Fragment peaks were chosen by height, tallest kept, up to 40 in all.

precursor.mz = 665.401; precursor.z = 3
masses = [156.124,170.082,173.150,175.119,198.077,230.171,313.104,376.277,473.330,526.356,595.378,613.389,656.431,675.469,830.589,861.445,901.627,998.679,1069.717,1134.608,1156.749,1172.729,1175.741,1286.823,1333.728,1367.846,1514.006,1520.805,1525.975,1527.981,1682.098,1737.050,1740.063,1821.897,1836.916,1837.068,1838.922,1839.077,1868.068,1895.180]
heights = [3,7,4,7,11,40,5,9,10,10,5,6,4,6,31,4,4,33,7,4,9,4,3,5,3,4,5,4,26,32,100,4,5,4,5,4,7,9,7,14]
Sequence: (+229.16)-PDPAK(+100.02)SAPAPK(+229.16)K(+229.16), medium, 70% or other, very low, 30%
Measured neutral mass: 1993.181 Da
Annotated peaks: 230.171 -> intact tag | 376.277 -> y_1 | 526.356 -> int(APK(+229.16)) | 830.589 -> y_3 | 901.627 -> y_4 | 998.679 -> y_5 | 1069.717 -> y_6 | 1156.749 -> y_7 | 1367.846 -> y_8-NH3

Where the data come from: Derived from Homo sapiens. Sample conditions: strain: iPSC line with NKX2-1 GFP and SFTPC tdTomato reporters; material: iPSC-derived alveolar epithelial type 2 cells; genotype: doxycycline-inducible KRAS G12D in AAVS1; extract: whole proteome; tmt mix: doxycycline vs vehicle. enzyme=trypsin. The instrument used was Q Exactive HF-X. Note that fragments of known charge are reported as if singly charged.